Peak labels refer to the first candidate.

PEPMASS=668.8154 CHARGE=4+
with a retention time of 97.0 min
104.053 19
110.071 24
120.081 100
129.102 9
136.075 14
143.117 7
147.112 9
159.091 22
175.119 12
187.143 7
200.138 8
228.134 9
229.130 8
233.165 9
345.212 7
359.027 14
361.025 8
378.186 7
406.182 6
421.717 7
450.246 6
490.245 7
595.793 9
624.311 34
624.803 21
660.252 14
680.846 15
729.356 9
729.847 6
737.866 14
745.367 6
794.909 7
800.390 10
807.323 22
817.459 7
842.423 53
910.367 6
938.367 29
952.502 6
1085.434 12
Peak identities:
175.119 → y1+ +R
450.246 → y4+ +GAF
745.367 → y7+ +SAH
842.423 → y8+ +P
421.717 → y8++
490.245 → y9++ +H
595.793 → y11++ +PN
624.311 → y12++ +G
680.846 → y13++ +L
737.866 → y14++ +N
660.252 → b6+
807.323 → b7+ +F
938.367 → b8+ +M
1085.434 → b9+ +F
729.356 → y14-NH3++
910.367 → a8+
200.138 → int LN-CO
228.134 → int LN
406.182 → int GPNH
104.053 → imm. M
110.071 → imm. H
120.081 → imm. F
Peptide candidates:
#1 SGRDEDFMFLNLGPNHPSAHGAFR: very high
Formula: C117H170N36O35S | Share of listed intensity explained: 70% | Measured neutral mass: 2671.232 Da

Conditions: The digest was prepared with trypsin. Note that the data were acquired on Q Exactive with HCD fragmentation.